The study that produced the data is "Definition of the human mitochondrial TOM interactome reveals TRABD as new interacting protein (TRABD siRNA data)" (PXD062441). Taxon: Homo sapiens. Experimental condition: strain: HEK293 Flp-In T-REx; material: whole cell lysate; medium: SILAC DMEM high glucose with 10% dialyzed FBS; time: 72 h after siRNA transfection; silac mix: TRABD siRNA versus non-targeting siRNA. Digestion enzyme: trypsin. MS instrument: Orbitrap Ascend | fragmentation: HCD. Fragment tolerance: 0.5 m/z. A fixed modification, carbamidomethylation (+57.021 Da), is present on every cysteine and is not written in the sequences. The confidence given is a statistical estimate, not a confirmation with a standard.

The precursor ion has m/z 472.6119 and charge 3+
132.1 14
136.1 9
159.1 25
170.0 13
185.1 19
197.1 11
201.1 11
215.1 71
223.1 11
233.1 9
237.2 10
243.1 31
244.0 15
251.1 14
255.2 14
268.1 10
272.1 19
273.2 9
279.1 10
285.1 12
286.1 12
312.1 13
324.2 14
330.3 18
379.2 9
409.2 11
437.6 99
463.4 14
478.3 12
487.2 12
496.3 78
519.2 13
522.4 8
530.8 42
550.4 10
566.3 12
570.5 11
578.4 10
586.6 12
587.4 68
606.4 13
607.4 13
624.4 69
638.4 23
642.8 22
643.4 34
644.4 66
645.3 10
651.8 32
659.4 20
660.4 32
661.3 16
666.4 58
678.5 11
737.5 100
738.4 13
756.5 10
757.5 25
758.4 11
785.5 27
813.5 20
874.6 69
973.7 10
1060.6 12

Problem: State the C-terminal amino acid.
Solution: Arginine (R).

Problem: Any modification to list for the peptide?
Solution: Modified: yes (a heavy SILAC label on R12).

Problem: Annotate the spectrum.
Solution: 185.1 y1, 215.1 a2, 243.1 b2, 268.1 y2-H2O, 286.1 y2, 437.6 y7²⁺, 478.3 y4-H2O or y8-H2O²⁺, 487.2 y8²⁺, 496.3 y4, 530.8 y9²⁺, 587.4 y10²⁺, 606.4 y5-H2O, 624.4 y5, 651.8 y11²⁺, 737.5 y6, 738.4 y6 iso1, 874.6 y7, 973.7 y8, 1060.6 y9

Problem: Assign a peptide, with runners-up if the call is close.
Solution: LELSVHLQPITR(+10.01)
Posterior probability: 0.99